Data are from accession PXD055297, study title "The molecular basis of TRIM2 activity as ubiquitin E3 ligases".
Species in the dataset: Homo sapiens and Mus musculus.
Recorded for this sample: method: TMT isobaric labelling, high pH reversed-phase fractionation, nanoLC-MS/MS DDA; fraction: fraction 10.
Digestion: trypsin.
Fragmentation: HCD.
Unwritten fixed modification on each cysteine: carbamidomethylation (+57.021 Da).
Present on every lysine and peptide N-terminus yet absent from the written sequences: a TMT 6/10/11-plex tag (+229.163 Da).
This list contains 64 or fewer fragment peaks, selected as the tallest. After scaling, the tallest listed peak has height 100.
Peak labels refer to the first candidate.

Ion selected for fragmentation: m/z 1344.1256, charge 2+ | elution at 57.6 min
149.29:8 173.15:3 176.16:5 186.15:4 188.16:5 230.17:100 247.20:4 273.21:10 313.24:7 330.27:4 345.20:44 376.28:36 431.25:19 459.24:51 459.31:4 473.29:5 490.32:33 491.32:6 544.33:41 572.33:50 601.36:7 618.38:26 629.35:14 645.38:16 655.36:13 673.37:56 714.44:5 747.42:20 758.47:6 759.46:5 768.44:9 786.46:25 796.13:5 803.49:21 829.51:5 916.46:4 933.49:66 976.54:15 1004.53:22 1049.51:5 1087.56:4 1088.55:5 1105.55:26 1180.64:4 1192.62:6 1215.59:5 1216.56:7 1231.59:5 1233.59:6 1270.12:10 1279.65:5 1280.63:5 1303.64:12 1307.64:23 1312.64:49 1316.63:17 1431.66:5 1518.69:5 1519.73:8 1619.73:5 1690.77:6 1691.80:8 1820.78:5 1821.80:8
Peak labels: {"376.28": "y1", "490.32": "y2", "618.38": "y3", "747.42": "y4", "933.49": "y6", "1105.55": "y8", "1233.59": "y9", "345.20": "b1", "459.24": "b2", "572.33": "b3", "673.37": "b4", "786.46": "b5", "1004.53": "b6", "1192.62": "b8", "1307.64": "b9", "473.29": "y2-NH3", "601.36": "y3-NH3", "916.46": "y6-NH3", "1215.59": "y9-H2O", "1216.56": "y9-NH3", "1316.63": "y10-CH4SO", "1431.66": "y11-CH4SO", "1518.69": "y12-CH4SO", "655.36": "b4-H2O", "768.44": "b5-H2O", "1087.56": "b7-H2O", "1088.55": "b7-NH3", "431.25": "a2", "544.33": "a3", "645.38": "a4", "758.47": "a5", "976.54": "a6", "230.17": "tag ion"}
Assignment: DNLTLW[Dioxidation]TSDM[Oxidation]QGDGEEQNK
Match probability: 0.90
Mods: dioxidation on W6 and oxidation on M10
Monoisotopic mass: 2686.2434 Da
Intensity explained: 75%
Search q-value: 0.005
Order not shown by the fragments: T7-S8, G12-D13, G14-E15